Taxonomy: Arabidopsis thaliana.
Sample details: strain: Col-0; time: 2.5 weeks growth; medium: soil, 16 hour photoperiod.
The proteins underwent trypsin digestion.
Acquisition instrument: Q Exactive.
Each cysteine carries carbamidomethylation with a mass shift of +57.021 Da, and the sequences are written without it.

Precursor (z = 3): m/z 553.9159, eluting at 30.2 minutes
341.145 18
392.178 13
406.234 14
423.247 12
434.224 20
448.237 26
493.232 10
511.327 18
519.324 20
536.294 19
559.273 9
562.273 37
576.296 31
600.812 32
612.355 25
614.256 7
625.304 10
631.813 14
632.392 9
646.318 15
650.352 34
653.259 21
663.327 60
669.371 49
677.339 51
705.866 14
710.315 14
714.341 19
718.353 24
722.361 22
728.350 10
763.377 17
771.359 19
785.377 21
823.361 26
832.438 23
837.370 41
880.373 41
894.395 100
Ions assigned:
448.237 → y3
576.296 → y4
677.339 → y5
837.370 → y6
894.395 → y7
392.178 → b3
493.232 → b4
653.259 → b5
823.361 → b7
559.273 → y4-NH3
Proposed sequence: IYDTCIGCTQCVR(me)
Conf.: good
PTMs: methylation on R13 | Chemical formula: C67H110N20O23S3 | Error: +2.6 ppm | Cleavages seen: 8 of 12 | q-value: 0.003 | Protein match: Photosystem I iron-sulfur center (psaC, P62090) | Position in protein: 7-19 | Species: Arabidopsis thaliana | Precursor neutral mass: 1658.726 Da | Residues the ladder does not order: I1-D3, C11-R13